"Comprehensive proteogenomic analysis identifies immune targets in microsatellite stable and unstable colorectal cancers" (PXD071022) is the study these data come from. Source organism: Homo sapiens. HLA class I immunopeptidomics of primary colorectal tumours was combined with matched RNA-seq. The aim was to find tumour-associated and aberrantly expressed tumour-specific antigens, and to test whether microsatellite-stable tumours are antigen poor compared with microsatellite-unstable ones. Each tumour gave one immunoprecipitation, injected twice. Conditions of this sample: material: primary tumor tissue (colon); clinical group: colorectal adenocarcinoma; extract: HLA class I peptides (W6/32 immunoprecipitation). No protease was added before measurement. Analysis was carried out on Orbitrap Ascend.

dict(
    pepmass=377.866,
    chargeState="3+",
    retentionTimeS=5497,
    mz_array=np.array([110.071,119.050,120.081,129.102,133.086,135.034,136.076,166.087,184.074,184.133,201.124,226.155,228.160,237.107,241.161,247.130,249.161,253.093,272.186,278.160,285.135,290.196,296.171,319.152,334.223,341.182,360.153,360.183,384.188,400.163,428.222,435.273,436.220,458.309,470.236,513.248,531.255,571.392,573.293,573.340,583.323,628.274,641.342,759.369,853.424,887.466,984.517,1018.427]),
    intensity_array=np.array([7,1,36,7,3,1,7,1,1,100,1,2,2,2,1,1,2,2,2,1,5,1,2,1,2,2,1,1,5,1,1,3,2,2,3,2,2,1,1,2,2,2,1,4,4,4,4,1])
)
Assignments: 110.071 immonium H, 120.081 immonium F, 247.130 y2, 341.182 internal PKD, 384.188 y3, 400.163 internal FHD, 470.236 b4-H2O, 513.248 y4-H2O, 531.255 y4, 583.323 b5-H2O, 759.369 y6, 887.466 y7, 984.517 y8
Rank 1: FPKDIFHDL, probability 0.99
Calculated mass: 1130.5760 Da
Intensity explained: 30%
Cleavages seen: 6 of 8
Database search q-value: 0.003
Protein: SLIT-ROBO Rho GTPase-activating protein 2 (SRGAP2, O75044)
Position in protein: 577-585
Organism: Homo sapiens
Observed mass: 1130.576 Da